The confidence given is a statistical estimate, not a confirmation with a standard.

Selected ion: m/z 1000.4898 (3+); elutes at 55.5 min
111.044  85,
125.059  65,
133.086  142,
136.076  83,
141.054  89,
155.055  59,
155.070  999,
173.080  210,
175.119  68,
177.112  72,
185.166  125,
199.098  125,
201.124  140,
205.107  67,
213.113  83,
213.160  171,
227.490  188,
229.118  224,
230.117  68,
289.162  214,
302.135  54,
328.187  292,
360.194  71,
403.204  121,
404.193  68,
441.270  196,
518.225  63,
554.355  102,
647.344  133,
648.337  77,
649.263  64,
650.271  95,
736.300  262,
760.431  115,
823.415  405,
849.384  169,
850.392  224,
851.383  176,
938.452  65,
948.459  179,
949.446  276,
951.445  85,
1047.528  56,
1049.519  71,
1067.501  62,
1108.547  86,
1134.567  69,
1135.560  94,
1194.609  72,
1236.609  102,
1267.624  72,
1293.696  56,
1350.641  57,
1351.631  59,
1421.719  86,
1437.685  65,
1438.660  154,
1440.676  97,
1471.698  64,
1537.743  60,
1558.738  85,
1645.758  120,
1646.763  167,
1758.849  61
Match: VLYAAELSQMQTQVSDTSVVLSMDNNR
Confidence: 99%
Other contenders: nothing close
Modified residues: none | Chemical formula: C125H207N35O46S2 | Calculated monoisotopic mass: 2998.4376 Da | Intensity explained: 27% | Protein match: KRT4 protein (KRT4, A4IFP2) | Taxon: Bos taurus
Ions assigned: y1 175.119, y2 289.162, y3 403.204, y4 518.225, y5 649.263, y6 736.300, y7 849.384, y8 948.459, y9 1047.528, y10 1134.567, y12 1350.641, y13 1437.685, b2 213.160, b6 647.344, b7 760.431, y15-18 1646.763, y17-18^2+ 938.452, a2 185.166, int(VSD) 302.135, imm(Y) 136.076

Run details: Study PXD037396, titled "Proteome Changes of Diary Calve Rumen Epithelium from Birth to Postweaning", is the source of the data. Sample origin: Bos taurus. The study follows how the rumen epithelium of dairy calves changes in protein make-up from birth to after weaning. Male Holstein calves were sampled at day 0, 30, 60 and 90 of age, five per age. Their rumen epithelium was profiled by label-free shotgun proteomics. Sample details: strain: Holstein; material: rumen epithelium. Proteolysis: trypsin. The instrument was Q Exactive HF, and the fragmentation method was HCD.